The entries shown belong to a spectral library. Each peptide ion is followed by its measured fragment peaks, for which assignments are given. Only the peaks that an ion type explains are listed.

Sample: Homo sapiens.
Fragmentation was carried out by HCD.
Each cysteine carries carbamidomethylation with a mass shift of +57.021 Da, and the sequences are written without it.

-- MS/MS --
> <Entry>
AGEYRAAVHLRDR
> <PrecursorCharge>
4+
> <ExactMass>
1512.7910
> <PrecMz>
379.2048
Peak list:
m/z:101.07 | int:11 | ann:a2
m/z:102.06 | int:16 | ann:imm(E)
m/z:110.07 | int:100 | ann:imm(H)
m/z:112.09 | int:13 | ann:imm(R-NH3)
m/z:129.07 | int:10 | ann:b2
m/z:136.08 | int:31 | ann:imm(Y)
m/z:159.08 | int:14 | ann:internal GE-CO
m/z:175.12 | int:49 | ann:y1
m/z:187.07 | int:8 | ann:internal GE
m/z:290.15 | int:5 | ann:y2
m/z:340.18 | int:7 | ann:y5-NH3++
m/z:348.70 | int:8 | ann:y5++
m/z:419.57 | int:43 | ann:y10+++
m/z:429.22 | int:7 | ann:y3-NH3
m/z:462.25 | int:5 | ann:internal YRAA
m/z:462.59 | int:11 | ann:y11+++
m/z:469.27 | int:19 | ann:y8++
m/z:481.59 | int:71 | ann:y12+++
m/z:538.81 | int:10 | ann:y9-NH3++
m/z:542.30 | int:18 | ann:y4-NH3
m/z:620.34 | int:11 | ann:y10-NH3++
m/z:648.31 | int:6 | ann:b6
m/z:679.36 | int:6 | ann:y5-NH3
Estimated probability: 99%

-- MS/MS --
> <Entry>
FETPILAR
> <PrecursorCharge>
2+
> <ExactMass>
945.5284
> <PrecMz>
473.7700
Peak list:
m/z:120.08 | int:71 | ann:imm(F)
m/z:158.09 | int:3 | ann:y1-NH3
m/z:171.11 | int:4 | ann:internal TP-CO
m/z:175.12 | int:25 | ann:y1
m/z:183.15 | int:6 | ann:internal PI-CO
m/z:199.11 | int:3 | ann:internal TP
m/z:199.18 | int:5 | ann:internal IL-CO
m/z:211.14 | int:4 | ann:internal PI
m/z:227.18 | int:3 | ann:internal IL
m/z:246.16 | int:5 | ann:y2
m/z:249.12 | int:54 | ann:a2
m/z:277.12 | int:61 | ann:b2
m/z:285.19 | int:29 | ann:y5++
m/z:326.71 | int:18 | ann:y6-H2O++
m/z:335.72 | int:4 | ann:y6++
m/z:359.24 | int:28 | ann:y3
m/z:378.17 | int:5 | ann:b3
m/z:464.77 | int:3 | ann:precursor-H2O++
m/z:569.38 | int:100 | ann:y5
m/z:670.43 | int:70 | ann:y6
m/z:781.45 | int:5 | ann:y7-H2O
m/z:799.47 | int:12 | ann:y7
Estimated probability: 99%

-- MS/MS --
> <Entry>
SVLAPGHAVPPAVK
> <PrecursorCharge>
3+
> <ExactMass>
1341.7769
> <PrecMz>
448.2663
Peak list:
m/z:110.07 | int:30 | ann:imm(H)
m/z:129.10 | int:23 | ann:y1-H2O
m/z:130.09 | int:10 | ann:y1-NH3
m/z:147.11 | int:16 | ann:y1
m/z:155.08 | int:3 | ann:internal PG
m/z:157.13 | int:6 | ann:internal LA-CO
m/z:159.11 | int:100 | ann:y3++
m/z:169.10 | int:7 | ann:b2-H2O
m/z:185.13 | int:4 | ann:internal LA
m/z:187.11 | int:19 | ann:b2
m/z:195.09 | int:4 | ann:internal GH
m/z:195.11 | int:3 | ann:internal PP
m/z:209.10 | int:4 | ann:internal HA
m/z:226.12 | int:3 | ann:internal APG
m/z:246.18 | int:6 | ann:y2
m/z:266.15 | int:8 | ann:internal PPA
m/z:292.14 | int:7 | ann:internal PGH
m/z:363.18 | int:14 | ann:internal APGH
m/z:365.22 | int:9 | ann:internal AVPP
m/z:409.75 | int:11 | ann:y8++
m/z:414.27 | int:6 | ann:y4
m/z:438.26 | int:4 | ann:y9++
m/z:462.25 | int:13 | ann:internal PGHAV
m/z:486.79 | int:11 | ann:y10++
m/z:511.32 | int:39 | ann:y5
m/z:522.30 | int:3 | ann:y11++
m/z:610.39 | int:7 | ann:y6
m/z:681.43 | int:9 | ann:y7
m/z:818.49 | int:2 | ann:y8
m/z:875.51 | int:2 | ann:y9
Estimated probability: 99%